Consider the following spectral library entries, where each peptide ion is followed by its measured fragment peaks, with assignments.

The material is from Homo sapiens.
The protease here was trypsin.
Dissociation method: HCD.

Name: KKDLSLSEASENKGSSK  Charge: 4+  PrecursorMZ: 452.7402
```
217.082: 100
189.087: 74
129.102: 63 = b2++
378.198: 52 = y4+
620.341: 45 = y6+
369.124: 42
836.412: 37 = y8+
173.129: 37
201.123: 35
562.263: 34 = y11++
411.170: 34
374.904: 33
907.445: 33 = y9+
329.218: 30
537.307: 29
130.086: 24 = y1-NH3+
147.113: 23 = y1+
418.710: 23 = y8++
572.338: 22 = b5+
171.077: 22
509.744: 20 = y10-H2O++
154.050: 20
126.055: 19
320.706: 18
155.118: 18
506.296: 18 = y5+
356.893: 18
749.380: 17 = y7+
288.119: 17 = int(SEA)
234.145: 17 = y2+
270.109: 16 = int(SEA-H2O)
226.118: 15
338.883: 10
327.079: 10
199.072: 8
554.328: 8 = b5-H2O+
464.966: 8
312.195: 7
424.216: 7
457.310: 7 = a4+
889.440: 7 = y9-H2O+
454.973: 7
555.319: 7 = b5-NH3+
187.108: 6
311.701: 6
320.214: 6
819.390: 6 = y8-NH3+
257.197: 6 = b2+
732.370: 6
173.092: 6
171.113: 6
485.305: 6 = b4+
422.279: 5
155.082: 5
243.146: 5
159.076: 5
272.675: 5
440.286: 5
321.177: 5 = y3+
650.370: 5
685.425: 5 = b6+
1061.738: 5
153.102: 5
344.232: 5 = a3+
```
Est. probability: 99%

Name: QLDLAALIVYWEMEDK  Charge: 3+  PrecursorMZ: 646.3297
```
120.081: 100
136.076: 78 = imm Y
129.103: 56 = y1-H2O+
496.992: 49
725.413: 49 = b7+
1000.406: 47 = y7+
837.348: 47 = y6+
159.092: 39 = imm W
651.263: 37 = y5+
262.140: 36 = y2+
522.224: 34 = y4+
217.082: 33
158.093: 33
315.039: 33
612.337: 31 = b6+
594.327: 31 = b6-H2O+
524.278: 30 = b5-NH3+
147.113: 29 = y1+
471.988: 28
707.410: 28 = b7-H2O+
595.312: 27 = b6-NH3+
903.855: 26
273.029: 25
823.472: 24
219.150: 24
226.118: 22
484.278: 22
1013.910: 20
764.686: 13
708.401: 13 = b7-NH3+
1013.244: 13
633.258: 13 = y5-H2O+
260.197: 13
284.009: 12
130.065: 12
860.830: 12
779.488: 12
299.171: 11
373.176: 11 = y3-H2O+
350.151: 11 = int(YW)
255.020: 10
297.030: 10
141.066: 10
172.071: 10
871.834: 10
866.159: 10
789.444: 10
235.144: 10
820.484: 9 = b8-H2O+
1797.521: 9
186.087: 9
256.166: 9 = int(LAA)
897.851: 9
969.545: 9
240.135: 9
175.119: 9
951.431: 9
706.409: 9
574.322: 9
274.015: 8
1812.902: 8
910.208: 8
523.292: 8 = b5-H2O+
941.542: 8
```
Est. probability: 99%

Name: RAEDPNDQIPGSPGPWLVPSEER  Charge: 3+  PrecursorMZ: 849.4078
```
617.285: 100 = y5+
472.212: 55 = b4+
1039.474: 41 = b9+
716.352: 34 = y6+
926.390: 34 = b8+
1266.642: 19 = y11+
1011.478: 18 = a9+
798.332: 18 = b7+
829.437: 18 = y7+
1507.748: 14 = y14+
633.825: 13 = y11++
304.159: 13 = y2+
754.377: 13 = y14++
1112.567: 12 = y9+
284.138: 11 = int(PW)
155.080: 10 = int(PG)
242.112: 10 = int(PGS)
455.185: 9 = b4-NH3+
551.296: 9 = int(PGPWL)
520.236: 8 = y4+
556.786: 8 = y9++
650.365: 8 = int(PGPWLV)
683.304: 8 = b6+
397.222: 7 = int(PWL)
1169.589: 7 = y10+
1280.576: 7 = b12+
399.671: 7 = b7++
175.118: 7 = y1+
357.184: 6 = b3+
327.128: 6 = int(DPN)
410.216: 6
891.473: 5
523.299: 5
438.212: 5 = int(PGPW)
256.143: 5 = int(PW-CO)
1262.565: 4 = b12-H2O+
792.398: 4
600.261: 4 = y5-NH3+
224.101: 4 = int(PGS-H2O)
1015.516: 4 = y8+
679.313: 4
310.100: 3
438.157: 3
1022.452: 3 = b9-NH3+
1510.731: 3
781.319: 3
400.225: 2
212.102: 2 = int(PN)
420.150: 2
553.309: 2
454.198: 2 = b4-H2O+
228.145: 2 = b2+
127.086: 2 = int(PG-CO)
1434.650: 2 = b14+
463.697: 2 = b8++
496.288: 2 = int(PWLV)
599.275: 2 = y5-H2O+
125.071: 2
214.118: 1
1490.733: 1 = y14-NH3+
540.268: 1
622.370: 1
391.158: 1 = b7-NH3++
774.383: 1
```
Est. probability: 99%

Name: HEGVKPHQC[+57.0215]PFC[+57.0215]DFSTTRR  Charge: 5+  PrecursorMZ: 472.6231
```
521.740: 100 = y8++
537.251: 50 = b9++
441.725: 35 = y7++
760.363: 30
110.072: 28 = imm H
384.212: 28 = y6++
430.545: 25
783.390: 24
595.275: 19 = y9++
659.313: 18 = b11++
157.134: 18
491.746: 15
175.119: 14 = y1+
571.356: 14
643.802: 13 = y10++
133.043: 13 = imm C(cam)
358.502: 12 = b9+++
120.081: 11 = imm F
563.297: 11
438.235: 11
185.129: 11
349.171: 10
551.319: 9
426.225: 9
425.891: 8
217.134: 7
513.227: 7 = y8-NH3++
454.205: 6
267.109: 6 = b2+
381.522: 6
304.284: 6
429.535: 6 = y10+++
205.082: 6
756.211: 6
572.282: 6
390.854: 6 = b10+++
286.182: 5
129.102: 5
677.837: 5
413.706: 5
512.735: 5 = y8-H2O++
104.053: 5
423.198: 5 = b4+
463.193: 3
600.288: 3
233.077: 3
145.050: 3
251.150: 3
713.373: 3
240.098: 3
360.518: 3
116.017: 3
395.891: 3
383.192: 3
457.735: 2 = b8++ isotope
434.866: 2
235.119: 2 = int(PH)
136.076: 2
807.391: 2
300.155: 2
239.114: 2 = a2+
457.236: 2 = b8++
276.065: 2 = int(C[+57.0215]D)
464.242: 2
```
Est. probability: 99%

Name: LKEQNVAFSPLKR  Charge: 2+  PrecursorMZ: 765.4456
```
818.493: 100 = y7+
1288.697: 56 = y11+
876.405: 56
917.567: 49 = y8+
1031.615: 48 = y9+
747.455: 43 = y6+
756.935: 42 = prec-NH3++
645.999: 38
1159.668: 37 = y10+
975.472: 35
708.906: 32 = y12++
644.854: 30 = y11++
600.384: 26 = y5+
539.198: 25
513.358: 25 = y4+
1289.717: 15
371.229: 13 = b3+
1160.649: 13
487.259: 13
1514.426: 12
844.414: 11
1101.139: 10
1070.514: 10
242.186: 9 = b2+
878.428: 9
695.379: 9 = b6-NH3+
471.220: 9 = int(EQNV)
591.282: 9
587.974: 9
369.643: 7
325.893: 7
331.145: 6
231.760: 6
```
Est. probability: 99%